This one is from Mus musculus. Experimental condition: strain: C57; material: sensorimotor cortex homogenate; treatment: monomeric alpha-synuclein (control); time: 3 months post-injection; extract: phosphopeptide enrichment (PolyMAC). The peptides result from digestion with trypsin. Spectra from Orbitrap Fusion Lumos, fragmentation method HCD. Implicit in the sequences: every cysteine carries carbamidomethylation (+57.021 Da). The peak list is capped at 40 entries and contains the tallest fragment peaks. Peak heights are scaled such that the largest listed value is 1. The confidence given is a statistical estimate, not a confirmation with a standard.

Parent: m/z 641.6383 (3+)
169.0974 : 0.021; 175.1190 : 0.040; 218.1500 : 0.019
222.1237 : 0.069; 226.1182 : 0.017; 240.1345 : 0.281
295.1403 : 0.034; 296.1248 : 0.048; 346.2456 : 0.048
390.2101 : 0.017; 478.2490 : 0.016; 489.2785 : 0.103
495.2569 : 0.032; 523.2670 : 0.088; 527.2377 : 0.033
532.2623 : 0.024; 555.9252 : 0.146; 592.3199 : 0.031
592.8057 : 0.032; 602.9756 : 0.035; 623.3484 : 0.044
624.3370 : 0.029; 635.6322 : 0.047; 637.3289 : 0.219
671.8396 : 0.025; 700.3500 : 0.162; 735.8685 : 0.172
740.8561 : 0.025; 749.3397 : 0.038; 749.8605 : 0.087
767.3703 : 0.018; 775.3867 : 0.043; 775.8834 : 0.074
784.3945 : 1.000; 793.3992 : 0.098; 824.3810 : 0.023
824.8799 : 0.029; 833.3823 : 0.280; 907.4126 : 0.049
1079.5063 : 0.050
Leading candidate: EKPAGS[+79.9663]PIRSSEDVSQR (0.99)
Mods: phosphorylation on S6; Formula: C75H128N25O32P; Intensity explained: 74%; Bond coverage: 8 of 16; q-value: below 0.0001; Protein's organism: Mus musculus; Order taken from the database: E1-K2, P3-A4, G5-S6, P7-I8, S10-D13, S15-Q16
Labelled peaks:
y15-98^2 784.3945
b2-18 240.1345
y15^2 833.3823
y11^2 637.3289
y14-98^2 735.8685
y13-98^2 700.3500
y15^3 555.9252
y4 489.2785
y8 907.4126
prec-18^3 635.6322
y1 175.1190
y13^2 749.3397
y15-18^2 M+1 824.8799
y12-98^2 671.8396
y9^2 532.2623
y15-18^2 824.3810
b3-18^2 169.0974
y3 390.2101
int(PAG) 226.1182